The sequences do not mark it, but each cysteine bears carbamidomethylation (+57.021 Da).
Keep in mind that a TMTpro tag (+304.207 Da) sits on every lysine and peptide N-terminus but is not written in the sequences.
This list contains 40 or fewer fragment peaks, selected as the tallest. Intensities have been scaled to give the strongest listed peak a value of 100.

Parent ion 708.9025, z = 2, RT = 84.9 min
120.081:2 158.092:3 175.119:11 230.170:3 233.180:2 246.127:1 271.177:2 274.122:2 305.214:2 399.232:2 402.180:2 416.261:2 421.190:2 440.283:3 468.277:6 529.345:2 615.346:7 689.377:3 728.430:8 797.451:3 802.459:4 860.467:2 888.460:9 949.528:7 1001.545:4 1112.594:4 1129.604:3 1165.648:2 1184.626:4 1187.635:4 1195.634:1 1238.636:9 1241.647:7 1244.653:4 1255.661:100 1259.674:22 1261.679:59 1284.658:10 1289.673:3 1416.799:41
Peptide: YFLCLQLR 0.99
Mods: only the fixed ones; Elemental formula: C60[13C]7H106N14[15N]2O15S; Intensity explained: 34%; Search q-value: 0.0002; Protein match: Erythrocyte membrane protein band 4.1-like 2 (Epb41l2, A0A0G2K162); Protein's organism: Rattus norvegicus
Assigned peaks: [(175.119, "y1"), (416.261, "y3"), (529.345, "y4"), (689.377, "y5"), (802.459, "y6"), (949.528, "y7"), (468.277, "b1"), (615.346, "b2"), (728.430, "b3"), (888.460, "b4"), (1001.545, "b5"), (1129.604, "b6"), (158.092, "y1-17"), (271.177, "y2-17"), (399.232, "y3-17"), (440.283, "a1"), (860.467, "a4"), (1416.799, "prec"), (402.180, "int. CLQ"), (421.190, "int. FLC"), (120.081, "Imm-F"), (305.214, "tag ion")]

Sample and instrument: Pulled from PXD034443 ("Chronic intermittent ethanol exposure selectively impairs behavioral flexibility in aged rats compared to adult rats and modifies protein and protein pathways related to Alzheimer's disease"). Material from Rattus norvegicus was analysed. Recorded for this sample: material: hippocampus; time: young adult (8 weeks old at start); tmt mix: ethanol gavage and water gavage rats; fraction: 24. Digestion enzyme: trypsin. Measured on Q Exactive HF.